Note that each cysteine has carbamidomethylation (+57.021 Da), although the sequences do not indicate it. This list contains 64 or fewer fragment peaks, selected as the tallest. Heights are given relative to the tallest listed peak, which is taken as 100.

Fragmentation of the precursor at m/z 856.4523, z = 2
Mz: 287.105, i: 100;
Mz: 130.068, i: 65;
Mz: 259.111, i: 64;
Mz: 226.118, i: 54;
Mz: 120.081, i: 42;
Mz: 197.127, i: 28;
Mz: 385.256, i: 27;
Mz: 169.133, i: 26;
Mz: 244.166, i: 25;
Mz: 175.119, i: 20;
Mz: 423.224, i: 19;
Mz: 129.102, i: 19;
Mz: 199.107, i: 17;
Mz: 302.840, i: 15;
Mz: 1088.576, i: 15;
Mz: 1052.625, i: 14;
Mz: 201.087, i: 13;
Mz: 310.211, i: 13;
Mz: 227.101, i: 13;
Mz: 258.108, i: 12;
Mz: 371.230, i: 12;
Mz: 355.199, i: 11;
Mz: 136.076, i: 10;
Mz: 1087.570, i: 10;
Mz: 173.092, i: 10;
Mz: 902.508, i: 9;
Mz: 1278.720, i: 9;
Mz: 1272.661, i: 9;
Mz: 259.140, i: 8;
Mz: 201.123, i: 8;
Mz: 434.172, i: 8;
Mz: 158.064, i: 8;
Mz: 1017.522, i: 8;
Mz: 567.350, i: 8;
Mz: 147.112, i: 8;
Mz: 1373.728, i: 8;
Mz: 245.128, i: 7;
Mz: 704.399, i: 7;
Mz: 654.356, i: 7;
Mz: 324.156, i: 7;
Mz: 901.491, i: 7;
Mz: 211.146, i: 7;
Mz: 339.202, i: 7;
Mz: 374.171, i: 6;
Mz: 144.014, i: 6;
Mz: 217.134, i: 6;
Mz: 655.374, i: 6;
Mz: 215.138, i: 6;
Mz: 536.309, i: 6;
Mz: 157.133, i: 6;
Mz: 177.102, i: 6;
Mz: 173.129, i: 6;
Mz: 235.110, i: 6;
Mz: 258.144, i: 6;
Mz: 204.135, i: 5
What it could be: {"[+26.0157]-MEFPEPVISVAIEPK": "40%", "other": "60%"}
Annotation: 147.11: y1+, 244.17: y2+, 1052.63: y10+, 1278.72: y12+, 158.06: b1+, 287.11: b2+, 434.17: b3+, 129.10: y1-H2O+, 355.20: y3-H2O+, 704.40: y13-H2O++, 130.07: a1+, 259.11: a2+, 169.13: internal PV-CO, 173.13: internal IS-CO, 197.13: internal PV, 199.11: internal PE-CO, 201.12: internal IS, 217.13: internal FP-CO, 227.10: internal PE, 245.13: internal FP, 258.14: internal SVA, 310.21: internal PVI, 324.16: internal PEP, 371.23: internal ISVA, 374.17: internal EFP, 423.22: internal PEPV, 536.31: internal PEPVI, 567.35: internal PVISVA, 120.08: imm F

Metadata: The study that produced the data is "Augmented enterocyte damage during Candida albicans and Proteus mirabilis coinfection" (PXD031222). Organisms in this study: Candida albicans and Proteus mirabilis HI4320. Recorded for this sample: strain: HI4320; medium: KBM cell culture medium; treatment: none (unconditioned medium); time: 5 h. Proteins were cut into peptides with trypsin. Spectrometer: Q Exactive HF.